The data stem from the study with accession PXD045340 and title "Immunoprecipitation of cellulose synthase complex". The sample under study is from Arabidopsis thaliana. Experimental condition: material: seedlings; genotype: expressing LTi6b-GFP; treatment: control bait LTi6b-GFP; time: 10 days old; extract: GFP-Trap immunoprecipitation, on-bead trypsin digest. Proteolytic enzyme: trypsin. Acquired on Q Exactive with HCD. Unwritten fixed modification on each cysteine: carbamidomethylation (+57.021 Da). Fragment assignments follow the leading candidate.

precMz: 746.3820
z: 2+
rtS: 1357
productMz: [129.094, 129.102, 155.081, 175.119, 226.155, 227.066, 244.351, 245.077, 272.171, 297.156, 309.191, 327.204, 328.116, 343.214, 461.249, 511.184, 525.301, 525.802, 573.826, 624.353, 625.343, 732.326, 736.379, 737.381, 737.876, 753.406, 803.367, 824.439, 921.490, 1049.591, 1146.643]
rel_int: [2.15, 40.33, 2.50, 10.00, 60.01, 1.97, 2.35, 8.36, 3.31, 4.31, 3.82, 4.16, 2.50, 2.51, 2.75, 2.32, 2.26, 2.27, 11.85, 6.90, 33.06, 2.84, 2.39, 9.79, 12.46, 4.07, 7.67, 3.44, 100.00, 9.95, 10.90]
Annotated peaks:
int(PG)	155.081
y1	175.119
int(PK)	226.155
b2-H2O	227.066
b2	245.077
y2	272.171
int(PAQ)	297.156
int(TPK-H2O)	309.191
int(TPK)	327.204
b3-H2O	328.116
y3	343.214
y9++	461.249
y10++	525.301
y10++ 13C	525.802
y11++	573.826
y12++	624.353
y6	625.343
y7-NH3	736.379
precursor-H2O++	737.381
precursor-NH3++	737.876
y7	753.406
y8	824.439
y9	921.490
y10	1049.591
y11	1146.643
Match: EDTPKPAQPGQAPR (confidence 99%)
Formula: C63H102N20O22 | Error: +1.1 ppm | Explained intensity: 85% | Bonds covered: 10 of 13 | Order not fixed by the main ion series: E1-D2, P9-Q11